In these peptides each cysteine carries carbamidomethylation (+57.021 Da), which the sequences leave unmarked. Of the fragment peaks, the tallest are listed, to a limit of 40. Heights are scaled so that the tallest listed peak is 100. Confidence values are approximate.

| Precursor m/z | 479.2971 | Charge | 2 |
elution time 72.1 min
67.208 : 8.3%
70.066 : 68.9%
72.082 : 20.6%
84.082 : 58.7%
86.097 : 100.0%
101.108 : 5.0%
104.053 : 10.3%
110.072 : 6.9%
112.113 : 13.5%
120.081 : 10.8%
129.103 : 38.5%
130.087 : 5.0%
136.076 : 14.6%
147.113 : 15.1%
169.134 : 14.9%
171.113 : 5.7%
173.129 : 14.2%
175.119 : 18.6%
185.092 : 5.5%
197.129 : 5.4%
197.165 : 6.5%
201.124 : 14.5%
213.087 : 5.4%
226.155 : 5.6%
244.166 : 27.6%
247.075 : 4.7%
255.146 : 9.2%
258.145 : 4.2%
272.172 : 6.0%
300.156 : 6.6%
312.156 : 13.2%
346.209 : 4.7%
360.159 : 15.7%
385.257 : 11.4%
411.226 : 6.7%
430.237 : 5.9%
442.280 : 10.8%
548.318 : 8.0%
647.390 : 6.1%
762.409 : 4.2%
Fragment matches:
* 147.113 = y1
* 244.166 = y2
* 129.103 = y1-H2O
* 130.087 = y1-NH3
* 226.155 = y2-H2O
* 101.108 = a1
* 360.159 = LMD internal
* 70.066 = P immonium
* 84.082 = K-NH3 immonium
* 86.097 = L/I immonium
* 104.053 = M immonium
Peptide matches:
1. KLMDLLPK (confidence 0.90)
Mods: none; Molecular formula: C44H80N10O11S; Calculated monoisotopic mass: 956.5729 Da; Error: +7.1 ppm; Intensity explained: 57%; Bonds covered: 2 of 7; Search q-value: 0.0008; Source protein: Cleavage and polyadenylation specificity factor subunit 6 (CPSF6, Q16630)

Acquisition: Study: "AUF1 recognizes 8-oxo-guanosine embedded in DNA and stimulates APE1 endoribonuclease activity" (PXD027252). Material from Homo sapiens was analysed. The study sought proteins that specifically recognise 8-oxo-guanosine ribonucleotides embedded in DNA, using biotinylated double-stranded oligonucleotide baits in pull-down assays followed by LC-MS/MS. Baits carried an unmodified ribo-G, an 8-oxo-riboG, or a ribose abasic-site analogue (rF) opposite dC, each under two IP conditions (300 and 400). Protease used: trypsin. Spectra were recorded on Q Exactive using HCD fragmentation.